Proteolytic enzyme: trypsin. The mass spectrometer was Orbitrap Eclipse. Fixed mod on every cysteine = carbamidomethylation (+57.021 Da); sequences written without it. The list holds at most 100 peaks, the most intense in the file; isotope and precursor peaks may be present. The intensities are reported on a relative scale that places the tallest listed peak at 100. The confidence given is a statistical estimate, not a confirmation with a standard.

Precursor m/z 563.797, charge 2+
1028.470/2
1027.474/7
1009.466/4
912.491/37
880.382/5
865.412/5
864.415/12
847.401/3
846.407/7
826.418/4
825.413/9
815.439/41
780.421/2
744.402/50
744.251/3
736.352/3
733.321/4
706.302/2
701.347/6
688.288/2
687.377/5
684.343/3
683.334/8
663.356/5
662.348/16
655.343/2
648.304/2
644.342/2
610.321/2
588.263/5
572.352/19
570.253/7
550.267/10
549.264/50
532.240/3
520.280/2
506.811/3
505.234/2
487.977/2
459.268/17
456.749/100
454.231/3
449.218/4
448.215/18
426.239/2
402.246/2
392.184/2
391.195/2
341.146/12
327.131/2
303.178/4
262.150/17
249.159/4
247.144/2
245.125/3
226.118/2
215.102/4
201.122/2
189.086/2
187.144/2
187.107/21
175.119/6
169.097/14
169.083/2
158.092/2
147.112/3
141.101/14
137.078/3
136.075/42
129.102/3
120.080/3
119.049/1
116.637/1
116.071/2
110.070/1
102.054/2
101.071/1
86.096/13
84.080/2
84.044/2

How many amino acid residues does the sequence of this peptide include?
It contains 12 residues.

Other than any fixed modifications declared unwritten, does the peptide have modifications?
No, there is none to report.

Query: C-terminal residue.
Arginine (R)

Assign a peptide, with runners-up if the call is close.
{"DVPAGDIGVGAR": "almost certain, 99%"}

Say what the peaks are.
175.119 [y1], 303.178 [y3], 402.246 [y4], 459.268 [y5], 572.352 [y6], 687.377 [y7], 744.402 [y8], 815.439 [y9], 912.491 [y10], 456.749 [y10++], 215.102 [b2], 158.092 [y1-NH3], 187.107 [a2], 141.101 [internal-PA-CO], 169.097 [internal-PA], 226.118 [internal-PAG], 341.146 [internal-PAGD], 454.231 [internal-PAGDI], 86.096 [imm(L/I)]
Probable second peptide in the scan: ESQKDIYYITGESR, 3+, precursor 563.61. Ions: 262.150 [y2], 391.195 [y3], 448.215 [y4], 549.264 [y5], 588.263 [b5], 662.348 [y6], 701.347 [b6], 825.413 [y7], 864.415 [b7], 1027.474 [b8]